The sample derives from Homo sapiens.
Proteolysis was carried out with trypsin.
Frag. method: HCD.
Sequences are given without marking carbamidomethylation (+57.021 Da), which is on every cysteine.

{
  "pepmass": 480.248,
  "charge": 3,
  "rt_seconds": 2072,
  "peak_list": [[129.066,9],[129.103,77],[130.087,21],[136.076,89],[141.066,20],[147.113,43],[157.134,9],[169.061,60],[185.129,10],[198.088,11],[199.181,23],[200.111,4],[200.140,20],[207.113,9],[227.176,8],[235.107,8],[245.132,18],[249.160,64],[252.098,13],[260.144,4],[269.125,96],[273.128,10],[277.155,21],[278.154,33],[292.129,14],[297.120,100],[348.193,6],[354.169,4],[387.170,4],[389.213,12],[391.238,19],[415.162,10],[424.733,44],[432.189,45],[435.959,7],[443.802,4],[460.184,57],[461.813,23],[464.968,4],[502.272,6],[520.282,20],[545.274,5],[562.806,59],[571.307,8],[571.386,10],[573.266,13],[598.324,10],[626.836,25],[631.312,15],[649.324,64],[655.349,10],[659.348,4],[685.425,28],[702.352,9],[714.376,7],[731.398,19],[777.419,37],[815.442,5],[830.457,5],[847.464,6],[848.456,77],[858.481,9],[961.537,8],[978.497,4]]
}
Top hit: EGGAYIAKEEIMK
ID confidence: 99%
Alternatives: none in contention
Monoisotopic mass: 1437.7174 Da
Taxon: Homo sapiens
Labelled peaks:
- internal GA, 129.07
- y1-H2O, 129.10
- y1-NH3, 130.09
- Y immonium, 136.08
- y1, 147.11
- internal IA-CO, 157.13
- b2-H2O, 169.06
- internal IA, 185.13
- internal AK, 200.14
- internal AY-CO, 207.11
- internal AY, 235.11
- internal IM, 245.13
- internal YI-CO, 249.16
- y2-H2O, 260.14
- internal YI, 277.16
- y2, 278.15
- internal GAY, 292.13
- b4-H2O, 297.12
- internal AYI, 348.19
- y6²⁺, 389.21
- y3, 391.24
- y7²⁺, 424.73
- b5-H2O, 460.18
- y4-H2O, 502.27
- y4, 520.28
- y9²⁺, 562.81
- b6-H2O, 573.27
- y10²⁺, 598.32
- y11²⁺, 626.84
- y5-H2O, 631.31
- y5, 649.32
- y12²⁺, 655.35
- y6, 777.42
- y7, 848.46
- y8, 961.54